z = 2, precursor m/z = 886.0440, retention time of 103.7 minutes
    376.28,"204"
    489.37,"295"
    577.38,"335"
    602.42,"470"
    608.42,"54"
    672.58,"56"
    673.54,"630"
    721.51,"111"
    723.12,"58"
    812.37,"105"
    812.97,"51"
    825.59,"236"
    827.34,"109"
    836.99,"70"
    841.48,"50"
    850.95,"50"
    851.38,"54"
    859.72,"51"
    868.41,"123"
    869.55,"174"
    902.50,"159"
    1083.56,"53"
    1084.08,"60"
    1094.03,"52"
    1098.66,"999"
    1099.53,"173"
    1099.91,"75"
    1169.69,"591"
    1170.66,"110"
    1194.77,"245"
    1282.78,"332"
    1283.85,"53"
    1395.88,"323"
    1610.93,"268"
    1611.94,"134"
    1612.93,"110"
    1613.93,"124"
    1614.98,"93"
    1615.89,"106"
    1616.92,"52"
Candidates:
#1 [TMTpro]-ALLAPVPLDLAAFR 0.90
Modified residues: a TMTpro tag on the N-terminus
Theoretical neutral mass: 1770.0728 Da
Bonds covered: 6 of 13
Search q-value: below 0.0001
Protein match: Malonyl CoA-acyl carrier protein transacylase (KY5_7336, A0A291QLK1)
Measured neutral mass: 1770.073 Da
Order not shown by the fragments: P5-V6, P7-D9, L10-R14
Ions assigned:
    376.28,"204" (b_1)
    489.37,"295" (b_2)
    577.38,"335" (y_5)
    602.42,"470" (b_3)
    608.42,"54" (?)
    672.58,"56" (?)
    673.54,"630" (b_4)
    721.51,"111" (?)
    723.12,"58" (?)
    812.37,"105" (?)
    812.97,"51" (?)
    825.59,"236" (?)
    827.34,"109" (?)
    836.99,"70" (?)
    841.48,"50" (a_6)
    850.95,"50" (?)
    851.38,"54" (?)
    859.72,"51" (?)
    868.41,"123" (?)
    869.55,"174" (b_6)
    902.50,"159" (y_8)
    1083.56,"53" (?)
    1084.08,"60" (?)
    1094.03,"52" (?)
    1098.66,"999" (y_10)
    1099.53,"173" (y_10 13C)
    1099.91,"75" (?)
    1169.69,"591" (y_11)
    1170.66,"110" (y_11 13C)
    1194.77,"245" (b_9)
    1282.78,"332" (y_12)
    1283.85,"53" (y_12 13C)
    1395.88,"323" (y_13)
    1610.93,"268" (?)
    1611.94,"134" (?)
    1612.93,"110" (?)
    1613.93,"124" (?)
    1614.98,"93" (?)
    1615.89,"106" (?)
    1616.92,"52" (?)

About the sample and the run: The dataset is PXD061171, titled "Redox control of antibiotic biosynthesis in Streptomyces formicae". The analysed material came from Streptomyces formicae. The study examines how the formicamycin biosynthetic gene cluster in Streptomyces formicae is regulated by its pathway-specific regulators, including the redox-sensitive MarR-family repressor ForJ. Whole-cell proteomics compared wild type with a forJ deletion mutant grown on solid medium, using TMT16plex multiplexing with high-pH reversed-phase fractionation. Conditions of this sample: material: whole-cell biomass; medium: SFM agar; time: 5 days growth. Proteolysis was carried out with trypsin. The measurements used Orbitrap Eclipse as the mass spectrometer and CID for fragmentation. Expect fragment mass errors of up to 0.5 m/z.